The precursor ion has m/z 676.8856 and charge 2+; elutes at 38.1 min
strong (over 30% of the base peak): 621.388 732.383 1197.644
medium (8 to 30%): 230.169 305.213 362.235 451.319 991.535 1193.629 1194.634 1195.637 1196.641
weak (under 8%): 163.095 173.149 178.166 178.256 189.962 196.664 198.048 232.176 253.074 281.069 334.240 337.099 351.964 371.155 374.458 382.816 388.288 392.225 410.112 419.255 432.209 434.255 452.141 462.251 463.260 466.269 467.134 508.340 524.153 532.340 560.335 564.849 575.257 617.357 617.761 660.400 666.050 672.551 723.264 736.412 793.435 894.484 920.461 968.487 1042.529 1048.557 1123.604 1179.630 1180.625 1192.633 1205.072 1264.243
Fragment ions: 451.319 y1 | 508.340 y2 | 621.388 y3 | 736.412 y4 | 793.435 y5 | 894.484 y6 | 991.535 y7 | 362.235 b1 | 560.335 b3 | 617.357 b4 | 732.383 b5 | 334.240 a1 | 532.340 a3 | 371.155 internal-PTGD | 305.213 tag ion
First choice: (+304.21)-GPTGDP(+15.99)GK(+304.21) - 90%
Modified residues: a TMTpro tag on the N-terminus, oxidation on P6 and a TMTpro tag on K8
Theoretical neutral mass: 1351.7593 Da
Share of listed intensity explained: 51%
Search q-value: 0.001
From protein: Collagen alpha-2(I) chain (COL1A2, P08123)
Position in protein: 499-506
Neutral mass: 1351.757 Da

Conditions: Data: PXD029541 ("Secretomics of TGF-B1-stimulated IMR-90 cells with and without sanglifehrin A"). This one is from Homo sapiens. Recorded for this sample: strain: IMR-90; material: lung fibroblast culture supernatant (secretome); method: TMT multiplexed, Orbitrap Fusion Lumos; extract: tryptic peptides. Protease: trypsin.